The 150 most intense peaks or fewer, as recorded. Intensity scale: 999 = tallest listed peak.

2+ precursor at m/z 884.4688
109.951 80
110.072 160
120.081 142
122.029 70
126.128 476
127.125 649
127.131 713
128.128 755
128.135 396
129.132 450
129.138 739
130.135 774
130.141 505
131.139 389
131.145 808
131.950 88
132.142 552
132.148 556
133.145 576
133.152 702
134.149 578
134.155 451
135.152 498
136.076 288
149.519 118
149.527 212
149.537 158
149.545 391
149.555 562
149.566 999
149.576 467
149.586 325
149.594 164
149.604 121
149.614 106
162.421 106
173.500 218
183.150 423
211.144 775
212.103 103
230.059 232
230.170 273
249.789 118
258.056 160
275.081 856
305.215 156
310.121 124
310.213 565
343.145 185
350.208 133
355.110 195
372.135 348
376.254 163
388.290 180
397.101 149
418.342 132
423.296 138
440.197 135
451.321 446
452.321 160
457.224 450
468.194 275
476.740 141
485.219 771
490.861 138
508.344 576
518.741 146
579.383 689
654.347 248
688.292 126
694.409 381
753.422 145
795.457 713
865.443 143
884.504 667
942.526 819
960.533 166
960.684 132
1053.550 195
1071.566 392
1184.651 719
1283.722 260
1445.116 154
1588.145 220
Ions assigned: 451.321 y1 +K(+304.21), 508.344 y2 +G, 579.383 y3 +A, 694.409 y4 +D, 795.457 y5 +T, 942.526 y6 +F, 1071.566 y7 +E, 1184.651 y8 +L, 1283.722 y9 +V, 275.081 b2 +C(+57.02)N, 372.135 b3 +P, 485.219 b4 +L, 1053.550 y7-H2O, 258.056 b2-NH3, 355.110 b3-NH3, 468.194 b4-NH3, 457.224 a4, 183.150 int(PL-CO), 211.144 int(PL), 212.103 int(NP), 310.213 int(PLV), 423.296 int(PLVL), 120.081 F immonium, 305.215 cleaved tag, 126.128 tag reporter, 127.125 tag reporter, 127.131 tag reporter, 128.128 tag reporter, 128.135 tag reporter, 129.132 tag reporter, 129.138 tag reporter, 130.135 tag reporter, 130.141 tag reporter, 131.139 tag reporter, 131.145 tag reporter, 132.142 tag reporter, 132.148 tag reporter, 133.145 tag reporter, 133.152 tag reporter, 134.149 tag reporter, 134.155 tag reporter, 135.152 tag reporter, 452.321 y1 M+1
Proposed sequence: C(+57.02)NPLVLEFTDAGK(+304.21) (confidence 0.99)
Mass error: +1.9 ppm
Explained intensity: 71%
Cleavages seen: 11 of 12
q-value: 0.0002
Neutral mass: 1766.923 Da
Order not shown by the fragments: C1-N2

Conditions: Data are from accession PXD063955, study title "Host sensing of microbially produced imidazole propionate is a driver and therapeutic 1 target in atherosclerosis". The sample comes from Mus musculus. enzyme=trypsin. Instrument: Orbitrap Fusion; fragmentation: HCD.